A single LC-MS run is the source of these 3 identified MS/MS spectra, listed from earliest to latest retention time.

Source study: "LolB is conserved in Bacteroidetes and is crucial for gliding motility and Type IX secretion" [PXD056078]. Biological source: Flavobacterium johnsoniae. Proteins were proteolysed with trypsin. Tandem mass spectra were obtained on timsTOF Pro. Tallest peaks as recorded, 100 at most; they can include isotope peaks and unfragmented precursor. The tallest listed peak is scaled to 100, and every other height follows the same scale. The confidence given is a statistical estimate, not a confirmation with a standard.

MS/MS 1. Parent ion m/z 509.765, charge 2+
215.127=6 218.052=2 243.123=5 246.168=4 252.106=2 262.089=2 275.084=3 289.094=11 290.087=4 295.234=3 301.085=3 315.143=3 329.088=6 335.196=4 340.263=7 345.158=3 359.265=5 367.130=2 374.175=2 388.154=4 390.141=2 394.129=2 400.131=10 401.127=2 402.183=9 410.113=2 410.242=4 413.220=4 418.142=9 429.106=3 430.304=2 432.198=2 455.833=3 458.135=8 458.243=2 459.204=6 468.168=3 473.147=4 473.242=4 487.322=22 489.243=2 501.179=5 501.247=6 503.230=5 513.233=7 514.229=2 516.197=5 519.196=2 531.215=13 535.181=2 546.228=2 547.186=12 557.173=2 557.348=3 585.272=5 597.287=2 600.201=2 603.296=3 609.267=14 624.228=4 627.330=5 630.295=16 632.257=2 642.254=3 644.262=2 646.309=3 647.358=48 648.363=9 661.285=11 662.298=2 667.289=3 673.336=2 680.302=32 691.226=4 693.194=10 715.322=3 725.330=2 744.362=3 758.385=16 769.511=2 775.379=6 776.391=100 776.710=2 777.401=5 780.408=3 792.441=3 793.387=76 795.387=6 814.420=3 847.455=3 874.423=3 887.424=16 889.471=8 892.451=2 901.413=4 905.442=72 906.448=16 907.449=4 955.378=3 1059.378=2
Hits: {"LEEC(cam)GALVK": "confident"}
Modified residues: carbamidomethylation on C4; Molecular formula: C43H75N11O15S; Explained intensity: 43%; Bonds covered: 6 of 8; Protein: Uncharacterized protein (Fjoh_4288, A5FBW9); Protein positions: 220-228
Fragment assignments:
mz,ion
359.265,y3
402.183,int(C(cam)GAL)
418.142,int(EC(cam)GA)
430.304,y4
487.322,y5
501.247,prec-NH3++
642.254,b6-H2O
647.358,y6
648.363,y6 M+1
758.385,y7-H2O
776.391,y7
777.401,y7 M+1
887.424,y8-H2O
905.442,y8
906.448,y8 M+1
907.449,y8 M+2

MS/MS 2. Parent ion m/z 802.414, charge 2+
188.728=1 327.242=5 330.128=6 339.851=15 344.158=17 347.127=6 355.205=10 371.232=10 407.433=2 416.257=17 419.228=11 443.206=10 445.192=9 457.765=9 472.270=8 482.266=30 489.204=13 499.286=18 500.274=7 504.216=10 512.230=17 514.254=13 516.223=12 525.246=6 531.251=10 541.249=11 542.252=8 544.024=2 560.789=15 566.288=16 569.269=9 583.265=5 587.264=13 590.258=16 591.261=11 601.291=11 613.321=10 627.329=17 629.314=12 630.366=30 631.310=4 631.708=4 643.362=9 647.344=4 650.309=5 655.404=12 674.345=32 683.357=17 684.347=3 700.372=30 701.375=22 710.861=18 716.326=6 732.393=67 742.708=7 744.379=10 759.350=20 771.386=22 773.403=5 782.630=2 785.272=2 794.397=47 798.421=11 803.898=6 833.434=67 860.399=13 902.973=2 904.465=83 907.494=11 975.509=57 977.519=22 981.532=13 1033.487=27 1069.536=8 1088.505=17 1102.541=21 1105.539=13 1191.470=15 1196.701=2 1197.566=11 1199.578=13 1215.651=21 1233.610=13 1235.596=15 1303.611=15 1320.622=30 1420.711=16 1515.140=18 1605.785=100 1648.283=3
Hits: {"ALVSEEAATSQQLEK": "confident"}
Modified residues: none; Molecular formula: C67H114N18O27; Explained intensity: 33%; Bonds covered: 7 of 14; Protein: Membrane fusion protein, multidrug efflux system (SAMN05444388_101592, A0A1M5GW48); Protein positions: 149-163
Fragment assignments:
mz,ion
330.128,int(EEA)
344.158,int(SQQ)
371.232,b4
445.192,int(VSEE)
482.266,b5-H2O
499.286,y4-H2O
500.274,b5
629.314,b6
732.393,y6
771.386,b8
833.434,y7
904.465,y8
975.509,y9
1069.536,b11-H2O
1197.566,b12-H2O
1233.610,y11
1303.611,y12-NH3
1320.622,y12

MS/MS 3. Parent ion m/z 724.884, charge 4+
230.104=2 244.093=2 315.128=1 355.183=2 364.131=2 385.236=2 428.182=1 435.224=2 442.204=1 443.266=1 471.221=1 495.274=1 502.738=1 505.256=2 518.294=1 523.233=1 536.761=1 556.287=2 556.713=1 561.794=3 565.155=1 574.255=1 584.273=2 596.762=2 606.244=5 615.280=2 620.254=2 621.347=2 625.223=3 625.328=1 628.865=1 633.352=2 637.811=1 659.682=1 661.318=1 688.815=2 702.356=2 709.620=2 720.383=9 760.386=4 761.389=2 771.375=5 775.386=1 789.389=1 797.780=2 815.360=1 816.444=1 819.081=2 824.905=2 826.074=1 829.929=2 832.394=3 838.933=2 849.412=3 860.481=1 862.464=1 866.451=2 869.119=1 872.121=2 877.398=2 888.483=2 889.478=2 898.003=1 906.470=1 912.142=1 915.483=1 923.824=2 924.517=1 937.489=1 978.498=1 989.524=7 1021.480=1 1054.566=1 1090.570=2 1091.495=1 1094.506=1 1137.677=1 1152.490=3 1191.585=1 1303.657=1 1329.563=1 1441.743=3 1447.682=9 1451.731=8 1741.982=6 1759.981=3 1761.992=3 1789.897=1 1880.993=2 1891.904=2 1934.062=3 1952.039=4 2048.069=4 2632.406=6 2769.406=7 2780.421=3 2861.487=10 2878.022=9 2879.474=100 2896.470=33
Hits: {"QHNQDLINSSKDLTVLTTKGAENLEK": "probable"}
Modified residues: none; Molecular formula: C122H206N36O45; Explained intensity: 15%; Bonds covered: 8 of 25
Fragment assignments:
mz,ion
495.274,y9++
720.383,prec-H2O++++
760.386,y7
761.389,y7 M+1
789.389,b14-NH3++
816.444,y15++
832.394,b7-NH3
849.412,b7
888.483,y8
915.483,y17-NH3++
989.524,y9
1090.570,y10
1741.982,y16-H2O
1759.981,y16
1789.897,b16-NH3
1934.062,y18
2048.069,y19